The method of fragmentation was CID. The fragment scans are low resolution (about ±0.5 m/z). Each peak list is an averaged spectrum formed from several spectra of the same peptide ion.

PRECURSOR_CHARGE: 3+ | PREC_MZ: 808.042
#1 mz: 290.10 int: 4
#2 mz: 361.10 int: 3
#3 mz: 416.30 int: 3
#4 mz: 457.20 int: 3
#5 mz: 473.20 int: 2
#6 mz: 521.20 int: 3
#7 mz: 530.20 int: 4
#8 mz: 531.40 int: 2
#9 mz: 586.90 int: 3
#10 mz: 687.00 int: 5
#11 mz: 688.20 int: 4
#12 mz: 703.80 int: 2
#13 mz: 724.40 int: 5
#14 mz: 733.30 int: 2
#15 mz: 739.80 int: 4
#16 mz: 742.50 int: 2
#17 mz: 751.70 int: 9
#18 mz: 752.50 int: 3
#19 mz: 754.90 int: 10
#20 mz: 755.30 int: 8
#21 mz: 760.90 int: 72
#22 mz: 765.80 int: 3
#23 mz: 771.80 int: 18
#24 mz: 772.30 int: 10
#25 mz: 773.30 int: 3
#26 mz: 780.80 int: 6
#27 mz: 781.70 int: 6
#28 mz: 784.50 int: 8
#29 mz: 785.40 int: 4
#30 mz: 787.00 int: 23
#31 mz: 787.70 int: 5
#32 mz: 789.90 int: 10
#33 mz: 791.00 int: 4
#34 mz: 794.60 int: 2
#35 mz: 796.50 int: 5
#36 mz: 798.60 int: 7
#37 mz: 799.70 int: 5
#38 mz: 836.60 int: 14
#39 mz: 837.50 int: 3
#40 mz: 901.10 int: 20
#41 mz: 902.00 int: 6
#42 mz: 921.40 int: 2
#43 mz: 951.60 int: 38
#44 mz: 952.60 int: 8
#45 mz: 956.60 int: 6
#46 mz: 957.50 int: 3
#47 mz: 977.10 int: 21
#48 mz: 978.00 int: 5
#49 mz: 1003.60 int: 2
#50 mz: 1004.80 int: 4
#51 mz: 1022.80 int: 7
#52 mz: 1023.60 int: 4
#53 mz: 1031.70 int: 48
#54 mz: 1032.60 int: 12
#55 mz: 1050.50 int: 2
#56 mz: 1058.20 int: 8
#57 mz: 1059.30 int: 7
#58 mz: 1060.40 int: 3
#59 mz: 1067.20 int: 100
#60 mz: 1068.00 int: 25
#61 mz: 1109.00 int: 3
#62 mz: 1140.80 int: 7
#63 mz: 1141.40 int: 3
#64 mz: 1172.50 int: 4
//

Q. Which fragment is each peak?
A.
ion	m/z
y3+ +QLR	416.30
y10+	1172.50
y12++ +TV	687.00
y13++ +E	751.70
y15++ +AV	836.60
y16++ +E	901.10
y17++ +T	951.60
y18++ +C[Carbamidomethyl]	1031.70
y19++ +A	1067.20
y20+++ +M[Oxidation]	760.90
y21+++ +A	784.50
b3+ +AAM[Oxidation]	290.10
b4+ +A	361.10
b5+ +C[Carbamidomethyl]	521.20
b9+	921.40
b10+ +E	1050.50
y19-H2O++	1058.20
y20-H2O+++	754.90
b7-H2O+	733.30

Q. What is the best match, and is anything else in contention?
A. AAM[Oxidation]AC[Carbamidomethyl]TEAVETVIGGHYNDQLR - 99%

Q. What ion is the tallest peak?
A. The peak at m/z 1067.20 is assigned to y19++, which represents the last 19 residues (ACTEAVETVIGGHYNDQLR), charge 2+.

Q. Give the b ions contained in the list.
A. b3, b4, b5, b9 and b10.

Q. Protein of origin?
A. 5-demethoxyubiquinone hydroxylase, mitochondrial (coq7, O74826), residues 129 to 150.